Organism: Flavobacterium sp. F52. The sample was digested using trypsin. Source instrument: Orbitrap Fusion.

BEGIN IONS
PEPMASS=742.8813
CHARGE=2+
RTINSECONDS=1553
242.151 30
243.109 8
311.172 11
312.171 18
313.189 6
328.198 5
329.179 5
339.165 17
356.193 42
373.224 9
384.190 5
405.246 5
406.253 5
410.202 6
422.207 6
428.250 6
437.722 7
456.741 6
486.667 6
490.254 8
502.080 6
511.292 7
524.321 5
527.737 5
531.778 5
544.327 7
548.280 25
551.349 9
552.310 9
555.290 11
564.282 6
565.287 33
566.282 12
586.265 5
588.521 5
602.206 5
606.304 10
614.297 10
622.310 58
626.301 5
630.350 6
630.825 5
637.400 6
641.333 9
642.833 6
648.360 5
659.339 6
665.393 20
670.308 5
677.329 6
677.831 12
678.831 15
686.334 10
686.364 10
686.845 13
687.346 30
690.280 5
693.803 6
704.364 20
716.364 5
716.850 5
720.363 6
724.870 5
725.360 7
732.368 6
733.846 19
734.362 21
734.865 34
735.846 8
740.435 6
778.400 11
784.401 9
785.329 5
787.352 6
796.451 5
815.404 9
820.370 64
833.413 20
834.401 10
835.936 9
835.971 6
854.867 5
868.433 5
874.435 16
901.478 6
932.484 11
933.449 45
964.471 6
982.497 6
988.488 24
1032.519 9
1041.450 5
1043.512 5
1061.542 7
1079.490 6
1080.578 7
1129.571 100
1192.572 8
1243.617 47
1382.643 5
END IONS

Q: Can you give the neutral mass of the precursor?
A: Computed: 1483.748 Da. Method: (m/z − 1.00728) × 2.

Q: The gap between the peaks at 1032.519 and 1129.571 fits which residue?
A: They sit 97.052 apart, and that matches proline (P) (residue mass 97.053).

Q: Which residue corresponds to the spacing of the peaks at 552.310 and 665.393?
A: Gap 113.083: leucine or isoleucine (L/I), residue mass 113.084.

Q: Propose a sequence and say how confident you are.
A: {"IQNPVISNEDLDK": "99%"}

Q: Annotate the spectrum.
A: 242.151: b2 | 243.109: int QN | 311.172: int NPV | 328.198: a3 | 339.165: b3-NH3 | 356.193: b3 | 490.254: y4 | 524.321: a5 | 552.310: b5 | 565.287: y10(2+) | 622.310: y11(2+) | 637.400: a6 | 648.360: b6-NH3 | 665.393: b6 | 677.329: y12-H2O(2+) | 677.831: y12-NH3(2+) | 686.334: y12(2+) | 734.362: parent-NH3(2+) | 734.865: parent-NH3(2+) 13C | 820.370: y7 | 933.449: y8 | 1032.519: y9 | 1129.571: y10 | 1243.617: y11

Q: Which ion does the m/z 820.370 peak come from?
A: The identity of the m/z 820.370 peak is y7: the last 7 residues (SNEDLDK), charge 1+.

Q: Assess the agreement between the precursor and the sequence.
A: Taking 742.8832 as the calculated m/z, the error equals -2.6 ppm.

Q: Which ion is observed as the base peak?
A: m/z 1129.571 is identified as y10, representing the last 10 residues (PVISNEDLDK), charge 1+.

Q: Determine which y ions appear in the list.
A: y4, y7, y8, y9, y10, y11 and y12.